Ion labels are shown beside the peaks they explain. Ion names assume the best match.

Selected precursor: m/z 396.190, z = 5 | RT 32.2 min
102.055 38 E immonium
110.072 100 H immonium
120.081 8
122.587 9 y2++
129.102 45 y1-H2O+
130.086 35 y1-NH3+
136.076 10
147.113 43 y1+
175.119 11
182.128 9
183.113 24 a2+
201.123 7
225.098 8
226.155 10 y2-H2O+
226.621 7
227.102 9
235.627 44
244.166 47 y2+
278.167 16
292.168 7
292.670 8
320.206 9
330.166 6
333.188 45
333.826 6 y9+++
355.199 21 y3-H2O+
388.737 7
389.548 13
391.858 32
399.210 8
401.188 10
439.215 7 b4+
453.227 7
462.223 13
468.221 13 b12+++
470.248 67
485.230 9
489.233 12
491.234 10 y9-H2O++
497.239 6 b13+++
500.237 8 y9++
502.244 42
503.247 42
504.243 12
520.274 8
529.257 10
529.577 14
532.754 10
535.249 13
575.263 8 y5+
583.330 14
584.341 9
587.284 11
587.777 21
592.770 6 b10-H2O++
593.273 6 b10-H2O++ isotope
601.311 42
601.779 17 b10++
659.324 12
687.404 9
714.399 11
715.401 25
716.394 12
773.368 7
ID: [Gln->pyro-Glu]-QVEVRMHDSHLSSDEPK (90%)
Formula: C82H129N25O30S; Calculated monoisotopic mass: 1975.9058 Da; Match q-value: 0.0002; Protein's organism: Mus musculus; Precursor neutral mass: 1975.914 Da

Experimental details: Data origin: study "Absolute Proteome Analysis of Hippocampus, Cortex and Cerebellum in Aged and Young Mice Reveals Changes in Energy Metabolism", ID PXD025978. Sample origin: Mus musculus. Sample details: strain: C57BL/10J; extract: SDS lysate, MED FASP LysC and trypsin digest. Protease used: trypsin. The fragmentation method was HCD, and the measurements were made on Q Exactive HF.